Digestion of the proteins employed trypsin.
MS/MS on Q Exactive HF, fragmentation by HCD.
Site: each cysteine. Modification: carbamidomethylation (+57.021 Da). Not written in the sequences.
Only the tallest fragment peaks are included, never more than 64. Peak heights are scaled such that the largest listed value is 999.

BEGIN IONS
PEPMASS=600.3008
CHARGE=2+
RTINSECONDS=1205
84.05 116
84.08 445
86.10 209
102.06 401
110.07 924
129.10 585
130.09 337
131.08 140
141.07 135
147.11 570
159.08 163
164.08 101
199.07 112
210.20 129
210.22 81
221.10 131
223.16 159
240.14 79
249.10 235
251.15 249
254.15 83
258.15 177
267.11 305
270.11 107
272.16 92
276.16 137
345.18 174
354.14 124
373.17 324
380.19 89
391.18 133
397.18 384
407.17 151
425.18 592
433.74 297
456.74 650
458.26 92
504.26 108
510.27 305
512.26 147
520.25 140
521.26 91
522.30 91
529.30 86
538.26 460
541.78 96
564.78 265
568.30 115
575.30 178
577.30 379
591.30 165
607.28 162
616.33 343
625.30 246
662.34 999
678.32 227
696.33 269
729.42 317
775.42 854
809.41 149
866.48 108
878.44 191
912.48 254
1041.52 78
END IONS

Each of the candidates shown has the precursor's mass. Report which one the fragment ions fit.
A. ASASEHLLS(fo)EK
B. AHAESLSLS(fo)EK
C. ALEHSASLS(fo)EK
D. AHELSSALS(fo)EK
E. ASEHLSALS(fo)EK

Best fit: E
In terms of matched b and y ions, the counts are 10 for A, 8 for B, 10 for C, 11 for D and 18 for E.

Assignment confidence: 90%
Ion assignments: 84.05 -> imm E-H2O, 84.08 -> imm K-NH3, 86.10 -> imm L/I, 102.06 -> imm E, 110.07 -> imm H, 129.10 -> y1-H2O, 130.09 -> y1-NH3, 131.08 -> a2, 141.07 -> b2-H2O, 147.11 -> y1, 159.08 -> b2, 223.16 -> int HL-CO, 249.10 -> int EH-H2O, 251.15 -> int HL, 254.15 -> int LSA-H2O, 258.15 -> y2-H2O, 267.11 -> int EH, 270.11 -> b3-H2O, 272.16 -> int LSA, 276.16 -> y2, 354.14 -> int SEH, 373.17 -> y3-H2O, 380.19 -> int EHL, 391.18 -> y3, 397.18 -> a4, 407.17 -> b4-H2O, 425.18 -> b4, 456.74 -> y8(2+), 504.26 -> y4, 510.27 -> a5, 512.26 -> y9-H2O(2+), 520.25 -> b5-H2O, 521.26 -> y9(2+), 538.26 -> b5, 564.78 -> y10(2+), 575.30 -> y5, 591.30 -> prec-H2O(2+), 607.28 -> b6-H2O, 625.30 -> b6, 662.34 -> y6, 678.32 -> b7-H2O, 696.33 -> b7, 775.42 -> y7, 809.41 -> b8, 912.48 -> y8, 1041.52 -> y9